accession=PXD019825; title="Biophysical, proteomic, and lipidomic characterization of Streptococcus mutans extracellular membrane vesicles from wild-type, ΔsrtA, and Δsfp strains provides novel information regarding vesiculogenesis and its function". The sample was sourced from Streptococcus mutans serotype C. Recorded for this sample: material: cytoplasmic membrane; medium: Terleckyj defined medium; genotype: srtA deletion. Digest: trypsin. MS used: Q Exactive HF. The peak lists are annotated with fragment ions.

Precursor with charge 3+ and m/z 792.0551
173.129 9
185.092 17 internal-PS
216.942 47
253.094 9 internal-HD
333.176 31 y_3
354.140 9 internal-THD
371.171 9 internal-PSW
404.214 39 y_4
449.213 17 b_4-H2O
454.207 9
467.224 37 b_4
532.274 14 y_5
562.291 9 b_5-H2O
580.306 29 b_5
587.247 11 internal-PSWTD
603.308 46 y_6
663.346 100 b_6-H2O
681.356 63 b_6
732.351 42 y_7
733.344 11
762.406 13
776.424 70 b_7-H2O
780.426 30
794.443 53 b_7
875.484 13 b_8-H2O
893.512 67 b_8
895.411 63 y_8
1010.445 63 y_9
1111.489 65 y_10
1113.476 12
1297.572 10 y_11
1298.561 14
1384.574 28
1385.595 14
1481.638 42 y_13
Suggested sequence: ITHDLTIVPSWTDYEAQAGEK
Estimated confidence: confident
Modified residues: none
Calculated mass: 2373.1489 Da
Precursor mass error: -2.3 ppm
Backbone bonds with an ion: 14 of 20
Species: Streptococcus mutans
Residues whose order the peaks leave open: I1-D4, P9-S10, G19-K21